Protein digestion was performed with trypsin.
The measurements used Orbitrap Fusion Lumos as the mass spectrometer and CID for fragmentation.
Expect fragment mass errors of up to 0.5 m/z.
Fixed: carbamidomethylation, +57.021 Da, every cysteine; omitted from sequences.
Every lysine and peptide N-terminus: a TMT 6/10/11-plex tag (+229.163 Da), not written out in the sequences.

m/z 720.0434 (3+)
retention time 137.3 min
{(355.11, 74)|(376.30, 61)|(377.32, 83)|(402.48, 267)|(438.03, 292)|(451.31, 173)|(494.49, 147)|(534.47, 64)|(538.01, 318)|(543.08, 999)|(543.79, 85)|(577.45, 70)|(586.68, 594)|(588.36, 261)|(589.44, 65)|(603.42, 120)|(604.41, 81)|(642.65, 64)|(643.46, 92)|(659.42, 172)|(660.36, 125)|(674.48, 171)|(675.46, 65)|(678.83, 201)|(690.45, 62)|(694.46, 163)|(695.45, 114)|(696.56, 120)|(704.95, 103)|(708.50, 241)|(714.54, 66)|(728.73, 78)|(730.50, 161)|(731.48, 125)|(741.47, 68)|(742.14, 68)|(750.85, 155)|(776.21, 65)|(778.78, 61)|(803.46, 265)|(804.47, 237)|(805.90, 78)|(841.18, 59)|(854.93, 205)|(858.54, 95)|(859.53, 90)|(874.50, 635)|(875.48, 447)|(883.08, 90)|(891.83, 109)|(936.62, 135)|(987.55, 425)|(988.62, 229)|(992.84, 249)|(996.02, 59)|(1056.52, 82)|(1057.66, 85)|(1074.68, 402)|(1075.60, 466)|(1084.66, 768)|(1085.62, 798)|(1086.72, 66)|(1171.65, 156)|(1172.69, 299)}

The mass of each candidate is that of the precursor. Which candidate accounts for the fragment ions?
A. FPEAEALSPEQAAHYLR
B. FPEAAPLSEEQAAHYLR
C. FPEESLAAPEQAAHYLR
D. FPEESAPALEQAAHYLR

A, that is, FPEAEALSPEQAAHYLR. Matched b and y ions stand at 22 for A, 14 for B, 16 for C and 14 for D.

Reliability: very high, 99%
Peak identities: b(1) = 377.32, y(3) = 451.31, y(8)^2 = 494.49, b(8)^2 = 538.01, y(9)^2 = 543.08, y(10)^2 or b(9)^2 = 586.68, y(4) = 588.36, y(4) iso1 = 589.44, b(3) = 603.42, y(5) = 659.42, b(4) = 674.48, b(4) iso1 = 675.46, y(12)^2 = 678.83, y(6) = 730.50, b(12)-H2O^2 = 741.47, b(5) = 803.46, y(7) = 858.54, b(6) = 874.50, b(6) iso1 = 875.48, y(16)^2 = 891.83, y(8) or b(7) = 987.55, b(16)^2 = 992.84, b(8) = 1074.68, y(9) = 1084.66, y(10) or b(9) = 1171.65